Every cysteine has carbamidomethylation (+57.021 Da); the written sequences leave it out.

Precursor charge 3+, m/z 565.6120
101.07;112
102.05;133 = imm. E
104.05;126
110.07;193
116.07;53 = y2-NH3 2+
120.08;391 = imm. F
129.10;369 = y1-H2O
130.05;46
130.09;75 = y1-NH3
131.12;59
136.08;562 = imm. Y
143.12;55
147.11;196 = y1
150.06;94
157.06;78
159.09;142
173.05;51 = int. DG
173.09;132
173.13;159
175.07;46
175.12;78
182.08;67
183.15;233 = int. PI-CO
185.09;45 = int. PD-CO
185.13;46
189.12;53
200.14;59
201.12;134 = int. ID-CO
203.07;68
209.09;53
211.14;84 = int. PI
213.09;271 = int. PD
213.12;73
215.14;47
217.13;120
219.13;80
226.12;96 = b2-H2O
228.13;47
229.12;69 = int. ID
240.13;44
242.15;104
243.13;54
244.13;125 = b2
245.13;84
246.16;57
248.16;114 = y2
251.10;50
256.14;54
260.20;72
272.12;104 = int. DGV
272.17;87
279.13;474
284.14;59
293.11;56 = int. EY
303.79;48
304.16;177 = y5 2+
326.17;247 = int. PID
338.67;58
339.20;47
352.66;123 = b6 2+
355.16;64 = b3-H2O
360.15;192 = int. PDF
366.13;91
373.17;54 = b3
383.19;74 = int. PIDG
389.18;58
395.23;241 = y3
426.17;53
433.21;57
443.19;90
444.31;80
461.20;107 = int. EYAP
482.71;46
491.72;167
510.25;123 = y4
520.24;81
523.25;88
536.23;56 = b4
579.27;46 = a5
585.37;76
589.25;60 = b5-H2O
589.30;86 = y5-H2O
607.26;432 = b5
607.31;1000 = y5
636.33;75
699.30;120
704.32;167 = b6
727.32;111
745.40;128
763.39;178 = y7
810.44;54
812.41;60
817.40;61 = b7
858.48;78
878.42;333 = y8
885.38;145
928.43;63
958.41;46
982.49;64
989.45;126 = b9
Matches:
1. DKEYAPIDGVPDFTK [very high, 99%]
Mods: none | Theoretical neutral mass: 1693.8199 Da | Mass error: -3.4 ppm | Cleavages seen: 13 of 14 | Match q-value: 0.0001 | Peptide ends: one end was not made by the enzyme

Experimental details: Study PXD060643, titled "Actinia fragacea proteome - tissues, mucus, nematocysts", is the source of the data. Sample origin: Actinia fragacea. Experimental condition: extract: SDT buffer protein extract, trypsin digest. Digested with trypsin. The instrument was Q Exactive HF, and the fragmentation method was HCD.